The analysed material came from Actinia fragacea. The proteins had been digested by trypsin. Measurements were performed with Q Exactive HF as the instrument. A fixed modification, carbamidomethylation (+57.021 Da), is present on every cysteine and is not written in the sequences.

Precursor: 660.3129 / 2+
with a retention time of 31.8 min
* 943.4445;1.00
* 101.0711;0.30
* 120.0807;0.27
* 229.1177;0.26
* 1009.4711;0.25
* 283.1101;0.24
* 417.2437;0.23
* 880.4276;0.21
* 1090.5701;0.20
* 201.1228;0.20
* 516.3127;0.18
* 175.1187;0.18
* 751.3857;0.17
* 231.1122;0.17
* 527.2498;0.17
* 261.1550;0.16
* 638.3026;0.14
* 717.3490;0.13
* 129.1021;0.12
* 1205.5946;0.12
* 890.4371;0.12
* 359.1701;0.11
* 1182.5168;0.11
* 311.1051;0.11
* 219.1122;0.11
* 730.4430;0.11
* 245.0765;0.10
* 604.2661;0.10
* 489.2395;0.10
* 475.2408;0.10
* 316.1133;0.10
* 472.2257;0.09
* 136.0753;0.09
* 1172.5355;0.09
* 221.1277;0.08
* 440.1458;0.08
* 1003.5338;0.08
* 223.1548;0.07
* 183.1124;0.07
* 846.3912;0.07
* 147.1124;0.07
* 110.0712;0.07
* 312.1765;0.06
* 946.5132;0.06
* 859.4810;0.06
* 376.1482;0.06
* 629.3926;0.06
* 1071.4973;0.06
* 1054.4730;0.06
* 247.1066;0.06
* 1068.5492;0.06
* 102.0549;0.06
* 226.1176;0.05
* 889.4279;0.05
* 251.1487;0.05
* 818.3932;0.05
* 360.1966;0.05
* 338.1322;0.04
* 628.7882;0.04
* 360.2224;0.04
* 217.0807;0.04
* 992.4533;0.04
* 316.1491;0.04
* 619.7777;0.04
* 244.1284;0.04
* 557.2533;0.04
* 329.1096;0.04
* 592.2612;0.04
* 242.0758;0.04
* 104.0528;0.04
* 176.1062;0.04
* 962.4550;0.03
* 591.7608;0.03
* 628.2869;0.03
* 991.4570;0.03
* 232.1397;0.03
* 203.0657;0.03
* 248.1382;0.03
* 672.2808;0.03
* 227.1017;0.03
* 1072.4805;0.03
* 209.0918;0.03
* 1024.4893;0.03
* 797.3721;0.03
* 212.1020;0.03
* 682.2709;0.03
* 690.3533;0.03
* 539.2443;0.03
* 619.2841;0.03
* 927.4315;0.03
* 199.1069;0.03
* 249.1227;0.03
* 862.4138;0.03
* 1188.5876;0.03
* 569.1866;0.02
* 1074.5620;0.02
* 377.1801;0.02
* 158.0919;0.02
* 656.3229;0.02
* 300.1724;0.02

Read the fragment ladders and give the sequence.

Precursor (2+) at m/z 660.3129: neutral mass 1318.611 Da.

Starting from water plus a proton (19.018), the y series reads from the C-terminus:
y1 175.1187: +156.1009 = R
y2 232.1397: +57.0210 = G
y3 360.1966: +128.0569 = Q
y4 489.2395: +129.0429 = E
y5 604.2661: +115.0266 = D
y6 717.3490: +113.0829 = L/I
y7 846.3912: +129.0422 = E
y8 943.4445: +97.0533 = P
y9 1071.4973: +128.0528 = Q
Gap from the last y ion to MH+: 248.12 = a gap consistent with F + T

In the b series, reading runs from the N-terminus and begins at a proton (1.007):
b2 249.1227: +248.1154 = a gap consistent with F + T
b3 377.1801: +128.0574 = Q

Together the steps give <248.1154>QPELDEQGR, with each open stretch written as its mass. I and L are not distinguished.

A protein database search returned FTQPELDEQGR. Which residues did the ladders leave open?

248.1154 = FT (calculated 248.116)
The peptide's calculated mass is 1318.615 Da.

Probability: 0.99
What each peak is: y1 +R = 175.12 | y2 +G = 232.14 | y3 +Q = 360.20 | y4 +E = 489.24 | y5 +D = 604.27 | y6 +L = 717.35 | y7 +E = 846.39 | y8 +P = 943.44 | y8^2 = 472.23 | y9 +Q = 1071.50 | b2 +FT = 249.12 | b3 +Q = 377.18 | y1-NH3 = 158.09 | y9-NH3 = 1054.47 | y9-H2O^2 = 527.25 | b2-H2O = 231.11 | b3-H2O = 359.17 | a2 = 221.13 | immonium Q = 101.07 | immonium E = 102.05 | immonium F = 120.08
Likely also present: IDSGSETIVGVNK (2+, m/z 659.84): y1 = 147.11 | b2 = 229.12 | y2 = 261.16 | b3 = 316.15 | y3 = 360.22 | y4 = 417.24 | y5 = 516.31 | y6 = 629.39 | y7 = 730.44 | y8 = 859.48 | y9 = 946.51 | y10 = 1003.53 | y11 = 1090.57 | y12 = 1205.59